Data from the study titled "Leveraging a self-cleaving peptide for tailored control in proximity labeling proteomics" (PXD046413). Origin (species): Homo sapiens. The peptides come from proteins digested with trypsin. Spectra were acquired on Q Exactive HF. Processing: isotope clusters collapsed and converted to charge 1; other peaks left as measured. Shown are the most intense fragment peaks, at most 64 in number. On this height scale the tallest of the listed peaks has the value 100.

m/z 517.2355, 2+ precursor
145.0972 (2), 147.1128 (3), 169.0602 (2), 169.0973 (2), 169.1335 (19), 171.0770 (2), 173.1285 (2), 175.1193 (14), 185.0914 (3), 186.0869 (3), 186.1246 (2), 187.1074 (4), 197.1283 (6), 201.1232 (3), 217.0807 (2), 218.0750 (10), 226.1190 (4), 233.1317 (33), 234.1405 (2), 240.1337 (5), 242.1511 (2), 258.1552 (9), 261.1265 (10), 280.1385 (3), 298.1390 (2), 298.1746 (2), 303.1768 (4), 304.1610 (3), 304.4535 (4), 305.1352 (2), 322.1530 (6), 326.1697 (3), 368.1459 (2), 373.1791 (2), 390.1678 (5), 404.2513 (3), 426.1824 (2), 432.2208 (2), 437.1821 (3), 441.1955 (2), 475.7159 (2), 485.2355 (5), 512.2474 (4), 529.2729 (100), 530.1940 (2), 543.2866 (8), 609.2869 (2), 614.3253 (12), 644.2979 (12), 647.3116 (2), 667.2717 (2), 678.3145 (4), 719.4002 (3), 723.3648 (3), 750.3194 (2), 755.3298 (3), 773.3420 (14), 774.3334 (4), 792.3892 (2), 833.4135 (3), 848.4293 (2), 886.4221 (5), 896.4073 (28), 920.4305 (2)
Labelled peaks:
mz,ion
175.1193,y1+
197.1283,b2-CH4SO+
226.1190,internal PQ
233.1317,a2+
261.1265,b2+
304.1610,y2+
326.1697,b3-CH4SO+
390.1678,b3+
432.2208,y3+
441.1955,b4-CH4SO+
485.2355,prec-CH4SO++
512.2474,y4-NH3+
529.2729,y4+
644.2979,y5+
755.3298,y6-H2O+
773.3420,y6+
886.4221,y7+
First choice: M(ox)LEDPQER - 0.99
Mods: oxidation on M1
Calculated mass: 1032.4546 Da
Matched intensity: 54%
Bond coverage: 7 of 7
Precursor neutral mass: 1032.456 Da